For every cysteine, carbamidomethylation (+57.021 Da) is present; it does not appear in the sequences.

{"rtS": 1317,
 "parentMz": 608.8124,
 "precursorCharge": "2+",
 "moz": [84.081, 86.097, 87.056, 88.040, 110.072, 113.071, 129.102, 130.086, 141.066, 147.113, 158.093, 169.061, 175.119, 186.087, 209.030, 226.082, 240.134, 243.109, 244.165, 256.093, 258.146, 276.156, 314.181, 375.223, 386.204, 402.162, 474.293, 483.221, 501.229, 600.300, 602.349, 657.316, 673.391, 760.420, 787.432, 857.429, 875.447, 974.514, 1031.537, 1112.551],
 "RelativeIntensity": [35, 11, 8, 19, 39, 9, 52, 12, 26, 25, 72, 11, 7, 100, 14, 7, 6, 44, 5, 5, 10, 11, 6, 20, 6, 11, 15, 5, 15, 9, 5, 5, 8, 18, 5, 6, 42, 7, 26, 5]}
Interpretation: NAGVDSAQVVEK (99%)
Modifications: none
Elemental formula: C50H85N15O20
Share of listed intensity explained: 78%
Backbone bonds with an ion: 10 of 11
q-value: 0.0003
Ions assigned: 84.081 K-NH3 immonium, 87.056 a1, 88.040 D immonium, 129.102 y1-H2O, 130.086 y1-NH3, 147.113 y1, 158.093 a2, 169.061 b2-NH3, 186.087 b2, 226.082 b3-NH3, 243.109 b3, 258.146 y2-H2O, 276.156 y2, 375.223 y3, 386.204 int(SAQV), 402.162 int(DSAQ), 474.293 y4, 600.300 p-NH3++, 602.349 y5, 673.391 y6, 760.420 y7, 857.429 y8-H2O, 875.447 y8, 974.514 y9, 1031.537 y10

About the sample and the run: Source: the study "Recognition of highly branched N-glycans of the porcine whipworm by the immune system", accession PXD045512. The specimen is from Trichuris suis. Peptides were produced with trypsin as the protease. Instrument: Q Exactive.